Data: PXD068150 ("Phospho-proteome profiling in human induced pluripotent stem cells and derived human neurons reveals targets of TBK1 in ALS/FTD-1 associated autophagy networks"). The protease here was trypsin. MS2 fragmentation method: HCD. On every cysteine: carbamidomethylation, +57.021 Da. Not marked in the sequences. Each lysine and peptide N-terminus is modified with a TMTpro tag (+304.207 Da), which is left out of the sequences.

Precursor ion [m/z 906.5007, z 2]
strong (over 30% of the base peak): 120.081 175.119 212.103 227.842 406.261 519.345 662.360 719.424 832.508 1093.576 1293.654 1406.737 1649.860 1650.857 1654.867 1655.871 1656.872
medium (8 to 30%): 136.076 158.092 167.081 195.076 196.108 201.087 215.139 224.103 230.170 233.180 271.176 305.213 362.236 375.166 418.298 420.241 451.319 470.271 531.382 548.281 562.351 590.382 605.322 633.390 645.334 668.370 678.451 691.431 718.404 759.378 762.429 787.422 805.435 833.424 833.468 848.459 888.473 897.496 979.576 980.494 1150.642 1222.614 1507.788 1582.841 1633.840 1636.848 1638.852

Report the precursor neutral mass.
Neutral mass = 2 × (m/z − 1.00728) = 1810.987 Da.

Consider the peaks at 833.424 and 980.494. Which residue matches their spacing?
The two peaks differ by 147.070; this matches phenylalanine (F), residue mass 147.068.

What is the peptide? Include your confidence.
TIAEIFGNPNYLR
ID confidence: 99%

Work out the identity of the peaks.
120.081 imm. F, 136.076 imm. Y, 158.092 y1-NH3, 175.119 y1, 201.087 internal-AE, 212.103 internal-NP, 271.176 y2-NH3, 305.213 tag ion, 375.166 internal-PNY, 406.261 b1, 519.345 b2, 548.281 y4-NH3, 590.382 b3, 645.334 y5-NH3, 662.360 y5, 691.431 a4, 719.424 b4, 759.378 y6-NH3, 832.508 b5, 833.424 y7, 897.496 precursor-H2O^2, 979.576 b6, 980.494 y8, 1093.576 y9, 1150.642 b8, 1222.614 y10, 1293.654 y11, 1406.737 y12

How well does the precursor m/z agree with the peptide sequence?
The m/z calculates to 906.5024, so the error is -1.9 ppm.

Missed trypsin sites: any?
Zero.

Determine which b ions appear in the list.
b1, b2, b3, b4, b5, b6 and b8.